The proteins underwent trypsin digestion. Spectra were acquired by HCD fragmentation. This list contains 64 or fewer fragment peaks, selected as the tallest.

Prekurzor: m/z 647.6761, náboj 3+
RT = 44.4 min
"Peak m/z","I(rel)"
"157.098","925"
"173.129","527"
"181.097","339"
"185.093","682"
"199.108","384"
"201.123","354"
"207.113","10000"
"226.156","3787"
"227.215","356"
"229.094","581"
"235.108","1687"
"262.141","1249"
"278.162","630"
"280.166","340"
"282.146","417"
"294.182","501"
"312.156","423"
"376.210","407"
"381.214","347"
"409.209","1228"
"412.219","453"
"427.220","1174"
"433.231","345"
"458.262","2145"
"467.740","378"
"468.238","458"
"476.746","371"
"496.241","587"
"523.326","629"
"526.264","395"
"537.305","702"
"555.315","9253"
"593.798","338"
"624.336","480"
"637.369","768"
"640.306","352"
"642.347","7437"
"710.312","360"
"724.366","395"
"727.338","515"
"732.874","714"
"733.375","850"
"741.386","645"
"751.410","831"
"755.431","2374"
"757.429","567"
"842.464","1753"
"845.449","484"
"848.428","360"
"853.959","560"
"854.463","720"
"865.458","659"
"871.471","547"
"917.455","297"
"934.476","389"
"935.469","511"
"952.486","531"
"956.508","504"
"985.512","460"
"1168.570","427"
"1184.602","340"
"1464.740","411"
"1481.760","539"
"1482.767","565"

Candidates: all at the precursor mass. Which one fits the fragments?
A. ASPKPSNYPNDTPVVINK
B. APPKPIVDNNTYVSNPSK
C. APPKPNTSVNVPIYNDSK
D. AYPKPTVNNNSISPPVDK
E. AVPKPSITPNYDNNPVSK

Option D: AYPKPTVNNNSISPPVDK.

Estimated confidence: high
Ions assigned:
a2	207.113
y5	555.315
y6	642.347
int. PK	226.156
y7	755.431
y4	458.262
y8	842.464
b2	235.108
y2	262.141
int. PPVD	409.209
int. SP-CO	157.098
b14-H2O^2+	733.375
int. PKPTVN	637.369
y16^2+ M+1	854.463
y14-NH3^2+	732.874
y5-H2O	537.305
int. SP	185.093
y14^2+	741.386
y5^2+	278.162
int. PKPTV	523.326
int. NN	229.094
b7	757.429
y14 M+1	1482.767
y16^2+	853.959
b8	871.471
y14	1481.760
int. TV-CO	173.129
y9	956.508
int. PPV	294.182
y16-NH3^2+	845.449
y6-H2O	624.336
b9	985.512
int. PTVN	412.219
b11-H2O	1168.570
int. PVD	312.156
int. SPP	282.146
y14-NH3	1464.740
int. PTVNN	526.264
int. PT	199.108
int. TV	201.123
int. PTVNNN	640.306
int. SPPV	381.214
y11	1184.602
int. PT-H2O	181.097
b11^2+	593.798